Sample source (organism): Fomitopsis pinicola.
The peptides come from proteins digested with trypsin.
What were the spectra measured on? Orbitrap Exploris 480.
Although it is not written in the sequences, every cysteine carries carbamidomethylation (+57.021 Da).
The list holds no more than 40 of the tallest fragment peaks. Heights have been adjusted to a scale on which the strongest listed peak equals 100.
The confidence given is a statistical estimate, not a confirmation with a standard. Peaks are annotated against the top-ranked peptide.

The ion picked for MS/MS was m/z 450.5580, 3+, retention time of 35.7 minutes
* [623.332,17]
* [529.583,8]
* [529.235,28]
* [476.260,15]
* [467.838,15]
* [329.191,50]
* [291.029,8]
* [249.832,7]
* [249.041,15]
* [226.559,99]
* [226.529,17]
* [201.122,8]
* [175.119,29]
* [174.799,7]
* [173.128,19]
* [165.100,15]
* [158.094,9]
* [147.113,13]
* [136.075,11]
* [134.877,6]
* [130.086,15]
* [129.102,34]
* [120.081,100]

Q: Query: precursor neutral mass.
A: Neutral mass = 3 × (m/z − 1.00728) = 1348.652 Da.

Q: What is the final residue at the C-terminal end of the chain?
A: Residue: arginine (R).

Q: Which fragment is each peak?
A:
175.119 y1
329.191 y3
165.100 y3++
476.260 y4
623.332 y5
529.235 b4
158.094 y1-NH3
120.081 imm(F)

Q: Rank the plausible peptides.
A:
1) ERQDPTFFPGR (99%)

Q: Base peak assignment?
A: The peak at m/z 120.081 is imm(F): the immonium ion of phenylalanine.

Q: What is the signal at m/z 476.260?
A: mz=476.260; ion=y4; description=the last 4 residues (FPGR), charge 1+

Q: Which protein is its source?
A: Phenylalanine--tRNA ligase beta subunit (DAEQUDRAFT_660495, A0A165U4R9, Daedalea quercina), residues 541 to 551; the same sequence is also encoded elsewhere (other genes: 1).

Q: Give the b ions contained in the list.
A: b4.